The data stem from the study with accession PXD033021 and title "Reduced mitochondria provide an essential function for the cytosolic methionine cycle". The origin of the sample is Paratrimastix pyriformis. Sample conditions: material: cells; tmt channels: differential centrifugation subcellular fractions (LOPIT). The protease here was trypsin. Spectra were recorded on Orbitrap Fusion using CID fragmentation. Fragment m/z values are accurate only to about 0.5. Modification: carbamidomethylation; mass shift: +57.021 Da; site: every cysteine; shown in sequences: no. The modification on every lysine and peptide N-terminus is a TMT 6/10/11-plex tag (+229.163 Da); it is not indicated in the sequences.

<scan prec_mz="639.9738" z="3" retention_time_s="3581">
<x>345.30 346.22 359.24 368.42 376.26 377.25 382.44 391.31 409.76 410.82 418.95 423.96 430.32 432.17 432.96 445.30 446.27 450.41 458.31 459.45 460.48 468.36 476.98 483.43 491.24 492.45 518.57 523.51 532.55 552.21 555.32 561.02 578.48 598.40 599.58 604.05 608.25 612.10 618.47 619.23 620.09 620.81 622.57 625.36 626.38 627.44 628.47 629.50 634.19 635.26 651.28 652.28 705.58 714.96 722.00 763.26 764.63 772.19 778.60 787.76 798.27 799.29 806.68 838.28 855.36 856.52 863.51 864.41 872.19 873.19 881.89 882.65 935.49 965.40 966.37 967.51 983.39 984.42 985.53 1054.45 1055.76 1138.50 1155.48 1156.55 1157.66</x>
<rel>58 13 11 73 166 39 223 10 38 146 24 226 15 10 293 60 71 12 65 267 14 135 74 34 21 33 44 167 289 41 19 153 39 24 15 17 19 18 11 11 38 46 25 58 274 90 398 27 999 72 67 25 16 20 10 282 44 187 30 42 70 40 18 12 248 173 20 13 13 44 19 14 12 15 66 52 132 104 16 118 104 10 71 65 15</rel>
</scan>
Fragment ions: y(3)+ (376.26); y(4)+ (491.24); y(5)+ (651.28); y(6)+ (798.27); y(7)+ (855.36); y(8)+ (983.39); y(8)++ (492.45); y(9)+ (1054.45); y(10)+ (1155.48); y(10)++ (578.48); b(1)+ (345.30); b(2)+ (458.31); b(4)+ (626.38); b(5)++ (382.44); b(6)++ (432.96); b(7)++ (468.36); b(8)++ (532.55); b(9)++ (561.02); b(12)++ (772.19); y(8)-NH3+ (966.37); b(7)-H2O++ (459.45); b(8)-H2O++ (523.51); b(10)-H2O++ (625.36); a(4)+ (598.40); y(3)+ iso1 (377.25); b(4)+ iso1 (627.44); y(5)+ iso1 (652.28); y(6)+ iso1 (799.29); y(7)+ iso1 (856.52); y(8)+ iso1 (984.42); y(10)+ iso1 (1156.55)
Rank 1: DIPAHTAQGFCDSNR
Confidence in the match: 99%
Calculated mass: 1916.9002 Da
Error: -0.3 ppm
Bond coverage: 11 of 14
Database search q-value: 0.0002
From protein: Ribosome production factor 1 (PAPYR_6219, A0ABQ8UI52)
Residues: 952-966